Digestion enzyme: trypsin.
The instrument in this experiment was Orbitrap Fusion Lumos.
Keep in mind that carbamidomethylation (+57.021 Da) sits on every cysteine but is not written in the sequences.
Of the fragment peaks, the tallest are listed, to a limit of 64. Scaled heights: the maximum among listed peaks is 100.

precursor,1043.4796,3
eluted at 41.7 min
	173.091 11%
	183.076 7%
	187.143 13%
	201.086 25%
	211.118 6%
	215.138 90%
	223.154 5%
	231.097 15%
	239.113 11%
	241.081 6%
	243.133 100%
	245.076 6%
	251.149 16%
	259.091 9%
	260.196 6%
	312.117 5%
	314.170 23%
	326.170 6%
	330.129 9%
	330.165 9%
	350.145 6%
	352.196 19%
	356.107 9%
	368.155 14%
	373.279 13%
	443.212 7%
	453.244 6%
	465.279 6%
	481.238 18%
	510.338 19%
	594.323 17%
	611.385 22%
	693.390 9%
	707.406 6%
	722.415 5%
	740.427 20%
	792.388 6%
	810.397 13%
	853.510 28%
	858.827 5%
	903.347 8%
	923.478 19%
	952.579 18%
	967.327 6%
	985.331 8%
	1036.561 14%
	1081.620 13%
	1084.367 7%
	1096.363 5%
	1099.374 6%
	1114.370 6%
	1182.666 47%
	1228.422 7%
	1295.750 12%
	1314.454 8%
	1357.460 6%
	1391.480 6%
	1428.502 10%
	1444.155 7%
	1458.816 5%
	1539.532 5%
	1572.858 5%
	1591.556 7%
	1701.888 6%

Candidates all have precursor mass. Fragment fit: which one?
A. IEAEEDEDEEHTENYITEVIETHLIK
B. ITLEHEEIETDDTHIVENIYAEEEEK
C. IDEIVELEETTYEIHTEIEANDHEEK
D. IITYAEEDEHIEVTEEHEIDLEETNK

Select A (IEAEEDEDEEHTENYITEVIETHLIK).

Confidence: firm
Fragment annotation: 243.133 (b2+), 215.138 (a2+), 1182.666 (y10+), 853.510 (y7+), 201.086 (int(EA)), 314.170 (b3+), 611.385 (y5+), 740.427 (y6+), 510.338 (y4+), 352.196 (int(THL)), 481.238 (int(IETH)), 952.579 (y8+), 251.149 (int(HL)), 231.097 (int(TE)), 368.155 (int(EHT)), 1081.620 (y9+), 187.143 (y3++), 373.279 (y3+), 1295.750 (y11+), 239.113 (int(HT)), 173.091 (int(EA-CO)), 259.091 (int(EE)), 330.165 (int(TEV)), 330.129 (int(EAE)), 183.076 (int(EA-H2O)), 443.212 (b4+), 350.145 (int(EHT-H2O)), 245.076 (int(ED)), 465.279 (int(THLI)), 260.196 (y2+), 241.081 (int(EE-H2O)), 211.118 (int(HT-CO)), 1701.888 (y14+), 1458.816 (y12+), 312.117 (int(EAE-H2O)), 223.154 (int(HL-CO)), 1572.858 (y13+), 722.415 (y6-H2O+)